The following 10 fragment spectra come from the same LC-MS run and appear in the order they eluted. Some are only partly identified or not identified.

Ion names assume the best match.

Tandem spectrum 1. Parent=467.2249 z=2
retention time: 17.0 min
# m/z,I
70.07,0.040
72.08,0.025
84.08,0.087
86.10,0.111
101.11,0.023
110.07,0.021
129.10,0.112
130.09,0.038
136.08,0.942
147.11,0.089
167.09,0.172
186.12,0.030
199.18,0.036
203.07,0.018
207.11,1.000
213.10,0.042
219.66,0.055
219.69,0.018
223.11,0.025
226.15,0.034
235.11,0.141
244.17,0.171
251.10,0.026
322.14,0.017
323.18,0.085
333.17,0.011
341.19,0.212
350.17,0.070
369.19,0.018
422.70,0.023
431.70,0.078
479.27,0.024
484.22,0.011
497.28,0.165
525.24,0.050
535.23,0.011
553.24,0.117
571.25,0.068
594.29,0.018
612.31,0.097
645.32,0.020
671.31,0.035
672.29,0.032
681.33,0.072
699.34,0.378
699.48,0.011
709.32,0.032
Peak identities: 147.11 (y1), 341.19 (y2), 497.28 (y4), 612.31 (y5), 699.34 (y6), 350.17 (y6^2+), 431.70 (y7^2+), 235.11 (b2), 322.14 (b3), 129.10 (y1-H2O), 130.09 (y1-NH3), 323.18 (y2-H2O), 681.33 (y6-H2O), 422.70 (y7-H2O^2+), 207.11 (a2), 203.07 (SD internal), 223.11 (YS-CO internal), 251.10 (YS internal), 72.08 (V immonium), 84.08 (K-NH3 immonium), 101.11 (K immonium), 110.07 (H immonium), 136.08 (Y immonium)
Putative peptide: AYSDGVH(+57.02)K
Confidence in the match: probable
Modifications: carbamidomethylation on H7
Formula: C40H60N12O14
Error: +0.1 ppm
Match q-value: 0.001
Order not fixed by the main ion series: G5-V6

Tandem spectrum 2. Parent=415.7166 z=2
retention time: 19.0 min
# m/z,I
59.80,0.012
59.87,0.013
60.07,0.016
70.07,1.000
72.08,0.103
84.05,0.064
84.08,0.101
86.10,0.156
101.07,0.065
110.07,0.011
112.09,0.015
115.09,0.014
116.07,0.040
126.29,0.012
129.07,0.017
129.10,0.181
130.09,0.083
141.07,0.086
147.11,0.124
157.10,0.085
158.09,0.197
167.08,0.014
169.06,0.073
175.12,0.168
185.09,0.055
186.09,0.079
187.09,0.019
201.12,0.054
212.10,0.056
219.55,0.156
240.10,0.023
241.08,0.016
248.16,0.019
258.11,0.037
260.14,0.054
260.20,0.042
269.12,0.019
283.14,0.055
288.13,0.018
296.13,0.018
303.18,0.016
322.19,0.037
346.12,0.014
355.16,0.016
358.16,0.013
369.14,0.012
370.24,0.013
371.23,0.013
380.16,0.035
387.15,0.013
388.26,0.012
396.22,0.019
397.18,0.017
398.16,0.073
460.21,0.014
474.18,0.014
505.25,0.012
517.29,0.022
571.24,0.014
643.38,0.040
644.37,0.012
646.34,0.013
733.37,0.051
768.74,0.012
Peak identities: 147.11 (y1), 260.20 (y2), 388.26 (y3), 517.29 (y4), 646.34 (y5), 733.37 (y6), 185.09 (b2), 571.24 (b5), 129.10 (y1-H2O), 130.09 (y1-NH3), 370.24 (y3-H2O), 371.23 (y3-NH3), 167.08 (b2-H2O), 296.13 (b3-H2O), 157.10 (a2), 240.10 (EQ-H2O internal), 258.11 (EQ internal), 346.12 (SEE internal), 369.14 (EEQ-H2O internal), 387.15 (EEQ internal), 474.18 (SEEQ internal), 70.07 (P immonium), 84.05 (E-H2O immonium), 84.08 (K-NH3 immonium), 86.10 (L/I immonium), 101.07 (Q immonium)
Putative peptide: PSEEQLK
Confidence in the match: probable
Modifications: none
Formula: C35H59N9O14
Error: +0.6 ppm
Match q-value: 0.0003
Order not fixed by the main ion series: none

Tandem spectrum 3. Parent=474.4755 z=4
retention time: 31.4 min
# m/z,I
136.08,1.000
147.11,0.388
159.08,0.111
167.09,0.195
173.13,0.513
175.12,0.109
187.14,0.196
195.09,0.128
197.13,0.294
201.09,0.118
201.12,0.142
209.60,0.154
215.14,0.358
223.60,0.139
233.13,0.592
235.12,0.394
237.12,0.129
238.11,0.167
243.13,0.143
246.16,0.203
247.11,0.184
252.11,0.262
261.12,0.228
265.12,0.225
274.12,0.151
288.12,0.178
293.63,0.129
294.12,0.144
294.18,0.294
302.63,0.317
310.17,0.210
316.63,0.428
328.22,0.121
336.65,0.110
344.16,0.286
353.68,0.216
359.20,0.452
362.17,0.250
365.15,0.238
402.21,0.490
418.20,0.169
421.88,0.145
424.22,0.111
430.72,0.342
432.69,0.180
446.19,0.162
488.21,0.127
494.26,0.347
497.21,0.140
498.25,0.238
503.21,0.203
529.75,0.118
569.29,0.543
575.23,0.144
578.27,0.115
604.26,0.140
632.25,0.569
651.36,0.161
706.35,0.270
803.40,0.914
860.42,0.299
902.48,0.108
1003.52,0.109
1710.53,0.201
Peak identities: 147.11 (y1), 310.17 (y2), 498.25 (y4), 569.29 (y5), 706.35 (y6), 353.68 (y6^2+), 803.40 (y7), 402.21 (y7^2+), 902.48 (y8), 1003.52 (y9), 421.88 (y11^3+), 252.11 (b3), 446.19 (b4), 223.60 (b4^2+), 503.21 (b5), 632.25 (b6), 316.63 (b6^2+), 365.15 (b7^2+), 497.21 (b9^2+), 488.21 (b9-H2O^2+), 418.20 (a4), 604.26 (a6), 159.08 (AS internal), 167.09 (GH-CO internal), 173.13 (TV-CO internal), 195.09 (GH internal), 197.13 (VP internal), 201.12 (TV internal), 233.13 (PY-CO internal), 235.12 (PH internal), 237.12 (YT-CO internal), 247.11 (YT-H2O internal), 261.12 (PY internal), 265.12 (YT internal), 344.16 (PYT-H2O internal), 362.17 (PYT internal), 136.08 (Y immonium)
Putative peptide: GGHH(+57.02)GEPYTVPHASTYK
Confidence in the match: outside chance
Not ruled out: GGH(+57.02)HGEPYTVPHASTYK (outside chance); (+57.02)-GGHHGEPYTVPHASTYK (outside chance)
These differ only in where the modification sits.

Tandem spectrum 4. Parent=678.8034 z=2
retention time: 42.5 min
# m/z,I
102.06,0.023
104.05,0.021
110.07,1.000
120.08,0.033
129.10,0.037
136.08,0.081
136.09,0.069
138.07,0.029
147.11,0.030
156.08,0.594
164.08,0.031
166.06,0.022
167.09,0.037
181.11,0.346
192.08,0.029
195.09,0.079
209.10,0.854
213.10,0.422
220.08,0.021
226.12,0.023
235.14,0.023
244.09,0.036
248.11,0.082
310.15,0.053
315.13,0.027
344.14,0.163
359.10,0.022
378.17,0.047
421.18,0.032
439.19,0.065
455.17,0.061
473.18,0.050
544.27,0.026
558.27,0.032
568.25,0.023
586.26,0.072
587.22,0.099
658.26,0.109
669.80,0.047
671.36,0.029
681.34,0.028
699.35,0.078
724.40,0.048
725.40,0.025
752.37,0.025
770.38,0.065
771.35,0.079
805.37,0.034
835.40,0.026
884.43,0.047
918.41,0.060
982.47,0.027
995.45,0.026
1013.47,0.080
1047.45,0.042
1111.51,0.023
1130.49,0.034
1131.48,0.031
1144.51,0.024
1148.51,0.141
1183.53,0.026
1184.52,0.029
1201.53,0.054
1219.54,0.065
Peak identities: 156.08 (y1), 213.10 (y2), 344.14 (y3), 473.18 (y4), 587.22 (y5), 658.26 (y6), 771.35 (y7), 918.41 (y8), 1047.45 (y9), 1148.51 (y10), 1219.54 (y11), 209.10 (b2), 310.15 (b3), 439.19 (b4), 586.26 (b5), 699.35 (b6), 770.38 (b7), 884.43 (b8), 1013.47 (b9), 1144.51 (b10), 1201.53 (b11), 138.07 (y1-H2O), 195.09 (y2-H2O), 455.17 (y4-H2O), 1130.49 (y10-H2O), 1131.48 (y10-NH3), 421.18 (b4-H2O), 568.25 (b5-H2O), 681.34 (b6-H2O), 752.37 (b7-H2O), 995.45 (b9-H2O), 1183.53 (b11-H2O), 1184.52 (b11-NH3), 181.11 (a2), 558.27 (a5), 671.36 (a6), 669.80 (precursor-H2O^2+), 244.09 (NE internal), 315.13 (ANE internal), 102.06 (E immonium), 104.05 (M immonium), 110.07 (H immonium), 120.08 (F immonium)
Putative peptide: HATEFLANEMGH
Confidence in the match: secure
Modifications: none
Formula: C58H85N17O19S
Error: -0.4 ppm
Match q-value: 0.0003
Protein match: Glycerol-3-phosphate dehydrogenase (Gpo1, Q7K569)
Position in protein: 589-600
Order not fixed by the main ion series: none

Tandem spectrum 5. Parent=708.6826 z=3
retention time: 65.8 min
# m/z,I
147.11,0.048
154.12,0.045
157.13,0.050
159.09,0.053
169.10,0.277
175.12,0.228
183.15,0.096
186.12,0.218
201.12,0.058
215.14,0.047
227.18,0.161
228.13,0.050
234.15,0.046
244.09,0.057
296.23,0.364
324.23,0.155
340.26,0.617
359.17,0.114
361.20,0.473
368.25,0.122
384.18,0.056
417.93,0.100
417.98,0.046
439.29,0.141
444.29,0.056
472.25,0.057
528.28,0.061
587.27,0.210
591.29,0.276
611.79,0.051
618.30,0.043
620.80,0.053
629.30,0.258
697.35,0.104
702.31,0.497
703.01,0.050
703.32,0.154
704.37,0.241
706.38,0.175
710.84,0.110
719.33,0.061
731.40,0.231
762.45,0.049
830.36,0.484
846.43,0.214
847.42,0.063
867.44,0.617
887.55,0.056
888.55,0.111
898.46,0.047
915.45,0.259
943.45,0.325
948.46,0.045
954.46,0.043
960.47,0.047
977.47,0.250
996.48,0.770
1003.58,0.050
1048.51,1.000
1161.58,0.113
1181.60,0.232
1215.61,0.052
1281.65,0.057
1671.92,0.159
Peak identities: 175.12 (y1), 361.20 (y2), 591.29 (y4), 704.37 (y5), 867.44 (y6), 996.48 (y7), 1181.60 (y8), 359.17 (b3), 472.25 (b4), 587.27 (b5), 702.31 (b6), 830.36 (b7), 943.45 (b8), 629.30 (b10^2+), 710.84 (b11^2+), 620.80 (b10-NH3^2+), 915.45 (a8), 703.01 (precursor-NH3^3+), 215.14 (IT internal), 244.09 (DQ internal), 159.09 (W immonium)
Putative peptide: RSDLDDQLK(+57.02)EYITEWR
Confidence in the match: favoured

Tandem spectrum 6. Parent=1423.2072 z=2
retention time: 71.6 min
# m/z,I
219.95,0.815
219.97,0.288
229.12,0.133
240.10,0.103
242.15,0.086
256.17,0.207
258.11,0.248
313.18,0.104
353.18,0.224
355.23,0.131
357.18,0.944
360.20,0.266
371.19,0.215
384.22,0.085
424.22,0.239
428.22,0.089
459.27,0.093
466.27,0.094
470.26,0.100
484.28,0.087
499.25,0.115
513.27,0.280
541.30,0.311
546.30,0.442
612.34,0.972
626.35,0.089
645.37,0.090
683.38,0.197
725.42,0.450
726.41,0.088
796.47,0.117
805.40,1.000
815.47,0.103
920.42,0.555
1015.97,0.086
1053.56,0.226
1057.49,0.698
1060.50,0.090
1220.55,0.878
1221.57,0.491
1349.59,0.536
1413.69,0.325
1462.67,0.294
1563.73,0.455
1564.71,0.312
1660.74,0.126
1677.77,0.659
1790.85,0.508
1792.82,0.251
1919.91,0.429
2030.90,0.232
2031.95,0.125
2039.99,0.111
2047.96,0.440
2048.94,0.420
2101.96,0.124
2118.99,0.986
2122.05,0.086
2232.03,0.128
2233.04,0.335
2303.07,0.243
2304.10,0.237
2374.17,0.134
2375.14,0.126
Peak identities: 360.20 (y3), 459.27 (y4), 546.30 (y5), 645.37 (y6), 805.40 (y7), 920.42 (y8), 1057.49 (y9), 1220.55 (y10), 1349.59 (y11), 1462.67 (y12), 1563.73 (y13), 1677.77 (y14), 1790.85 (y15), 1919.91 (y16), 2047.96 (y17), 2118.99 (y18), 2374.17 (y21), 229.12 (b2), 357.18 (b3), 470.26 (b4), 541.30 (b5), 612.34 (b6), 725.42 (b7), 796.47 (b8), 1053.56 (b10), 1660.74 (y14-NH3), 2030.90 (y17-NH3), 1015.97 (y17-NH3^2+), 2101.96 (y18-NH3), 1413.69 (precursor-NH3^2+), 240.10 (EQ-H2O internal), 242.15 (QI internal), 256.17 (IAA internal), 258.11 (EQ internal), 313.18 (QIA internal), 353.18 (EQI-H2O internal), 371.19 (EQI internal)
Putative peptide: VEQIAAIAQELNTLEYHDC(+57.02)VSVNAR as its M+2 isotope
Confidence in the match: secure
Modifications: carbamidomethylation on C19
Formula: C121H195N35O42S
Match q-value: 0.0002
Protein match: Alpha-actinin, sarcomeric (Actn, P18091)
Position in protein: 483-507
Order not fixed by the main ion series: V1-E2, N23-R25

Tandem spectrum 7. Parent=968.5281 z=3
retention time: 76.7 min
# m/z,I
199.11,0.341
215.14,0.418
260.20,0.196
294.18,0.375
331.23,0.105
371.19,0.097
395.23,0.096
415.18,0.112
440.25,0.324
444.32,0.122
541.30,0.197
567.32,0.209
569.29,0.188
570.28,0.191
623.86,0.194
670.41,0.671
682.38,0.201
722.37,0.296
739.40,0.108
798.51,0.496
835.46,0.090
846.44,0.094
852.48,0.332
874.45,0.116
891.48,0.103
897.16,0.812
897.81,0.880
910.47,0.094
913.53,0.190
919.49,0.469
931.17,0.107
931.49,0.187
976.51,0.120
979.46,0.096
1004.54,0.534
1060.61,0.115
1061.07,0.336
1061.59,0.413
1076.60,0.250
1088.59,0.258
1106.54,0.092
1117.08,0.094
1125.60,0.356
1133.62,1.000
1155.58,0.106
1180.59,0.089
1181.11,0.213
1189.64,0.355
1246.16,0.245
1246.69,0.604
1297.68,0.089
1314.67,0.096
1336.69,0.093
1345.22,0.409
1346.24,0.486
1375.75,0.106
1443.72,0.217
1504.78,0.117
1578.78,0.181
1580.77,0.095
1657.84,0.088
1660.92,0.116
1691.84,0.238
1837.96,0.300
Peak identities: none
Putative peptide: unknown

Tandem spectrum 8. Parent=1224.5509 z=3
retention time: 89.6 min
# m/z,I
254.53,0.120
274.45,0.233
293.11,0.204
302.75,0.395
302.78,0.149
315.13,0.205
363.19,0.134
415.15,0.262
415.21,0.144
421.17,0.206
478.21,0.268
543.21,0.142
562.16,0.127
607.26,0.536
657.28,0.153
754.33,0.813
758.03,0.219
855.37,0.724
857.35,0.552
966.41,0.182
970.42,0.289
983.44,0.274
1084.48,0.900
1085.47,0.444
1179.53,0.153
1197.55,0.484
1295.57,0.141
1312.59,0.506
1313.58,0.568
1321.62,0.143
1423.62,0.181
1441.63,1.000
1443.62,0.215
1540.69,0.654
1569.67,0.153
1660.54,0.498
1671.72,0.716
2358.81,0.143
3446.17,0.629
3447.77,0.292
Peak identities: 363.19 (y3), 478.21 (y4), 607.26 (y5), 754.33 (y6), 855.37 (y7), 983.44 (y8), 1084.48 (y9), 1197.55 (y10), 1312.59 (y11), 1441.63 (y12), 1540.69 (y13), 543.21 (b4), 857.35 (b6), 970.42 (b7), 1569.67 (b12), 966.41 (y8-NH3), 1295.57 (y11-NH3), 1423.62 (y12-H2O), 293.11 (YE internal), 315.13 (GQE internal), 1313.58 (y11 isotope)
Putative peptide: SYYEQWLQEENVGQEVM(+15.99)VEDLTQTFEDSEK as its M+2 isotope
Confidence in the match: probable
Modifications: oxidation on M17
Formula: C159H233N37O61S
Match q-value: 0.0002
Order not fixed by the main ion series: S1-E4, Q5-W6, Q8-V12, G13-M17, S28-K30

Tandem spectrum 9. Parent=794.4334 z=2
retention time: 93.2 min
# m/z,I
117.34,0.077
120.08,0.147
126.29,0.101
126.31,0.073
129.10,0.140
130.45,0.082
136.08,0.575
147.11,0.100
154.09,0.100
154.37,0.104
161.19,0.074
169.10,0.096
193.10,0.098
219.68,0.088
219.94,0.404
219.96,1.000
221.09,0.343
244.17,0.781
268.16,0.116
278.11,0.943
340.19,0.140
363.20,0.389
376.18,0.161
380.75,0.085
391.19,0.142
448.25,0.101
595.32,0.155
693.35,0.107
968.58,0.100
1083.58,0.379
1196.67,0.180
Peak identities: 147.11 (y1), 244.17 (y2), 448.25 (y4), 595.32 (y5), 1083.58 (y9), 1196.67 (y10), 221.09 (b2), 278.11 (b3), 391.19 (b4), 129.10 (y1-H2O), 193.10 (a2), 363.20 (a4), 376.18 (LDF internal), 120.08 (F immonium), 136.08 (Y immonium)
Putative peptide: YGGLLDFLIFGFPK as its M+1 isotope
Confidence in the match: secure
Modifications: none
Formula: C81H115N15O18
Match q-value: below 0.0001
Protein match: Probable cytochrome P450 6a23 (Cyp6a23, Q9V771)
Position in protein: 218-231
Order not fixed by the main ion series: Y1-G2, D6-I9, G11-F12

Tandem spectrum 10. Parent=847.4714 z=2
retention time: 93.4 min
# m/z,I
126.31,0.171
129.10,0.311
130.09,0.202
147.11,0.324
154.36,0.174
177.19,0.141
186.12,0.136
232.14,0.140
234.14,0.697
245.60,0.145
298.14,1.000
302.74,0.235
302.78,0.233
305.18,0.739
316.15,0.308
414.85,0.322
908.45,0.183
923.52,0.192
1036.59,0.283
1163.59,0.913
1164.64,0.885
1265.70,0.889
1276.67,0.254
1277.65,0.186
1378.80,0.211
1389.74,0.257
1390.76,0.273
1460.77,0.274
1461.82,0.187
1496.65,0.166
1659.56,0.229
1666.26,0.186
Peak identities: 147.11 (y1), 234.14 (y2), 305.18 (y3), 923.52 (y9), 1036.59 (y10), 1164.64 (y12), 1265.70 (y13), 1378.80 (y14), 316.15 (b3), 1163.59 (b12), 1276.67 (b13), 1389.74 (b14), 1460.77 (b15), 129.10 (y1-H2O), 130.09 (y1-NH3), 298.14 (b3-H2O)
Putative peptide: DSLLTGALAVAELIASK with a sodium ion in place of a proton (+21.982 Da) (unlocalised)
Confidence in the match: probable
Protein match: Delta(3,5)-Delta(2,4)-dienoyl-CoA isomerase, mitochondrial (Dmel\CG9577, Q9W5W8)
Position in protein: 237-253

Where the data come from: organism=Drosophila melanogaster. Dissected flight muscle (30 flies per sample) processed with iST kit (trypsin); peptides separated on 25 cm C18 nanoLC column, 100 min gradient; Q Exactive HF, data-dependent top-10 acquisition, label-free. Sample details: material: flight muscle. Digested with trypsin. Tandem mass spectra were obtained on Q Exactive HF by means of HCD fragmentation.